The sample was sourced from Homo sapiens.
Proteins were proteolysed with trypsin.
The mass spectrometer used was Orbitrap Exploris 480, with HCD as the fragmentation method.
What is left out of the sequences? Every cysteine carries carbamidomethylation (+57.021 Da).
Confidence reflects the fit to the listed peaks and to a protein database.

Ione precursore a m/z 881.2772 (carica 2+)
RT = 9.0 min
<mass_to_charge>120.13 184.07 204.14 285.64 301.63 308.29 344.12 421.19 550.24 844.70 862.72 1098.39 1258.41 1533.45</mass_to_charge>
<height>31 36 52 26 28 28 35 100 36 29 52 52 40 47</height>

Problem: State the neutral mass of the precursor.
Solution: In daltons, 1760.540, from (m/z − 1.00728) × 2.

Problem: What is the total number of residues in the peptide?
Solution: Residues: 15.

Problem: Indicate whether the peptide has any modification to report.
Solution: No reportable modification.

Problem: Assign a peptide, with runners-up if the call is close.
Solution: NNDCCGCCGNEGCGK
ID confidence: secure
Runners-up: none found

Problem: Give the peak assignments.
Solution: 204.14 [y2] | 421.19 [y4] | 550.24 [y5] | 1098.39 [y10] | 1258.41 [y11] | 1533.45 [y13] | 344.12 [b3]

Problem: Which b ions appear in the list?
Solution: b3.